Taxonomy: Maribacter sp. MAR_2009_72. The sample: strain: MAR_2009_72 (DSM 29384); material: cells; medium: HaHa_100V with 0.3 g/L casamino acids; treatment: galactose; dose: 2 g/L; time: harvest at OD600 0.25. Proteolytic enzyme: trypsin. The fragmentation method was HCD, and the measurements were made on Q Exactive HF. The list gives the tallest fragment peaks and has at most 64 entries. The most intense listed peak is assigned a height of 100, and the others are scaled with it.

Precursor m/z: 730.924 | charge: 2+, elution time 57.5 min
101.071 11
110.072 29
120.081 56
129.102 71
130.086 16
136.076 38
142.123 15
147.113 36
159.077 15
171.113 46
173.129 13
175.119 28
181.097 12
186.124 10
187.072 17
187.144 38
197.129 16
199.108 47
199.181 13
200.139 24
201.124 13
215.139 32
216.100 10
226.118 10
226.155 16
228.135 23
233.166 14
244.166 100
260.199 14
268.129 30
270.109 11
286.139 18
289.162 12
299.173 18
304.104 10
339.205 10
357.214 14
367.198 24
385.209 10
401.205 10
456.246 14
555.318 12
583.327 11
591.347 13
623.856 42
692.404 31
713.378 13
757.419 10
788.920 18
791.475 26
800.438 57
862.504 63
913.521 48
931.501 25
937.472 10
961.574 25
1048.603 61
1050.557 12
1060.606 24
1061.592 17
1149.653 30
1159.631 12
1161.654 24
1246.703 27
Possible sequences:
#1 LTPTSVAVTFSIPK | high, 99%
Elemental formula: C68H113N15O20
Share of listed intensity explained: 51%
Matched peaks: 244.166 (y2+) | 129.102 (y1-H2O+) | 862.504 (y8+) | 1048.603 (y10+) | 120.081 (imm. F) | 623.856 (y12++) | 187.144 (a2+) | 147.113 (y1+) | 215.139 (b2+) | 692.404 (y6+) | 268.129 (internal-PTS-H2O) | 1149.653 (y11+) | 1246.703 (y12+) | 791.475 (y7+) | 961.574 (y9+) | 286.139 (internal-PTS) | 197.129 (b2-H2O+) | 226.155 (y2-H2O+) | 130.086 (y1-NH3+) | 357.214 (internal-SVAV) | 456.246 (internal-PTSVA) | 591.347 (y5+) | 555.318 (internal-PTSVAV) | 385.209 (internal-PTSV)